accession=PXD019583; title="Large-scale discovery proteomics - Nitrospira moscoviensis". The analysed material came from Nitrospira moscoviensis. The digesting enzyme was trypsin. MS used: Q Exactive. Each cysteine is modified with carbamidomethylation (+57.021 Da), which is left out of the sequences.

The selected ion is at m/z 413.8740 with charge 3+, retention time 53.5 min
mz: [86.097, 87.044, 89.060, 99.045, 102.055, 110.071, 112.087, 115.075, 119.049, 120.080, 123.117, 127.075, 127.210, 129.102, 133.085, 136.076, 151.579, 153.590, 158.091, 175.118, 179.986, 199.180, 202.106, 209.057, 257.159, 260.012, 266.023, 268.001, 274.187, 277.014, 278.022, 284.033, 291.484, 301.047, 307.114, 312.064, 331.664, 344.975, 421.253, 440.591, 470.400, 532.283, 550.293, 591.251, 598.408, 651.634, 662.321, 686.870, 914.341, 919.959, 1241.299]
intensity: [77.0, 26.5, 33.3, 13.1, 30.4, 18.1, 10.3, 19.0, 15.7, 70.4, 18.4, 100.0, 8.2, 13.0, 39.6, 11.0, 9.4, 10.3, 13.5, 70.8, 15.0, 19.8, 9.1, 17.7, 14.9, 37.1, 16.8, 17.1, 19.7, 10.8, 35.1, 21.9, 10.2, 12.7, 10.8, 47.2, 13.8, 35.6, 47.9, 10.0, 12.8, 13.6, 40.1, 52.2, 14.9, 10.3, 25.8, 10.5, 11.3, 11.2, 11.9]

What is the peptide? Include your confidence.
1) DDRFGVEFVR, probability 99%

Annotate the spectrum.
y1 = 175.118, imm(F) = 120.080, b5 = 591.251, y3 = 421.253, y4 = 550.293, imm(E) = 102.055, y2 = 274.187, y2-NH3 = 257.159, y4-H2O = 532.283, y1-NH3 = 158.091, imm(R-NH3) = 112.087

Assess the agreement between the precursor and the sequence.
Calculated m/z: 413.8754; error: -3.4 ppm.

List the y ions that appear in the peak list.
y1, y2, y3 and y4.

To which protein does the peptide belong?
PilZ domain-containing protein (NITMOv2_1315, A0A0K2G9W6), residues 75 to 84.